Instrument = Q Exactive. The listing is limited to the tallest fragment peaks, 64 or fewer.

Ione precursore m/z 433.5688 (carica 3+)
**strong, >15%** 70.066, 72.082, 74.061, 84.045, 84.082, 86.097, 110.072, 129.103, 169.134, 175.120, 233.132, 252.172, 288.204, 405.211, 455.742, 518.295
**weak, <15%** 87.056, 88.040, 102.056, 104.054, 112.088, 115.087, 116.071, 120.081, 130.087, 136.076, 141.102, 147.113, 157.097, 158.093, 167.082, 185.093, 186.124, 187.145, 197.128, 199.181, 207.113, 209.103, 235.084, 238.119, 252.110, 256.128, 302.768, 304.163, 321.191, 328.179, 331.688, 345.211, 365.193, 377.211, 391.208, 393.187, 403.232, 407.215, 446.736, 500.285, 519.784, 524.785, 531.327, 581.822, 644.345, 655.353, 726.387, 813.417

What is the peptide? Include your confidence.
M[+15.9949]LKPSAHLTER
Match probability: 0.99
Also possible: none close

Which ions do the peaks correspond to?
175.120 (y1), 304.163 (y2), 405.211 (y3), 518.295 (y4), 655.353 (y5), 328.179 (y5^2+), 726.387 (y6), 813.417 (y7), 407.215 (y7^2+), 455.742 (y8^2+), 519.784 (y9^2+), 644.345 (b6), 391.208 (b7^2+), 158.093 (y1-17), 500.285 (y4-18), 446.736 (y8-18^2+), 197.128 (b2-64), 233.132 (a2), 157.097 (internal-PS-28), 167.082 (internal-PS-18), 185.093 (internal-PS), 209.103 (internal-AH), 238.119 (internal-PSA-18), 256.128 (internal-PSA), 393.187 (internal-PSAH), 70.066 (immonium P), 74.061 (immonium T), 84.045 (immonium E-18), 84.082 (immonium K-17), 86.097 (immonium L/I), 102.056 (immonium E), 104.054 (immonium M), 110.072 (immonium H), 112.088 (immonium R-17)

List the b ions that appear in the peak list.
b6 and b7.

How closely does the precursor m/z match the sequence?
The m/z calculates to 433.5677, so the error is +2.5 ppm.

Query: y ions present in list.
y1, y2, y3, y4, y5, y6, y7, y8 and y9.

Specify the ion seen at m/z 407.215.
Peak m/z 407.215 -> y7^2+: the last 7 residues (SAHLTER), charge 2+.